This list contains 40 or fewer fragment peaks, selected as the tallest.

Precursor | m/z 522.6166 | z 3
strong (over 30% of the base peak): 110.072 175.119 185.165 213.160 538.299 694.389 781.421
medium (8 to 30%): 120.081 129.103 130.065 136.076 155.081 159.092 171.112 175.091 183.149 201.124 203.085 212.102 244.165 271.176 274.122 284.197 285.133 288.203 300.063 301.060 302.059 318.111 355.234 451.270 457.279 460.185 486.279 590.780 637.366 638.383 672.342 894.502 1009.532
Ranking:
#1 LVAAMADLSGVSYLR (confident, 99%)
Modifications: none
Molecular formula: C69H116N18O21S
Mass error: -0.2 ppm
Intensity explained: 72%
Bonds covered: 13 of 14
Organism: Frankia alni
Observed mass: 1564.828 Da
Stretches of unproven order: L1-V2
Matched peaks: 175.119 (y(1) +R); 288.203 (y(2) +L); 451.270 (y(3) +Y); 538.299 (y(4) +S); 637.366 (y(5) +V); 694.389 (y(6) +G); 781.421 (y(7) +S); 894.502 (y(8) +L); 1009.532 (y(9) +D); 213.160 (b(2) +LV); 284.197 (b(3) +A); 355.234 (b(4) +A); 486.279 (b(5) +M); 672.342 (b(7) +AD); 271.176 (y(2)-NH3); 185.165 (a(2)); 171.112 (int(VA)); 175.091 (int(AM-CO)); 201.124 (int(LS)); 203.085 (int(AM)); 274.122 (int(AAM)); 318.111 (int(MAD)); 136.076 (imm Y)

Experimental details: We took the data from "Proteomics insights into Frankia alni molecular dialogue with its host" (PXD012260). Material from Frankia alni ACN14a was analysed. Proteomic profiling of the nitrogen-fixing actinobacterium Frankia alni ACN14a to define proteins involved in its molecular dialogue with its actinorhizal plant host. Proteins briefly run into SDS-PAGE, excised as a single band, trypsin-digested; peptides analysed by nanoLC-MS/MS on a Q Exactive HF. Conditions of this sample: strain: ACN14a. Proteins were subjected to digestion with trypsin.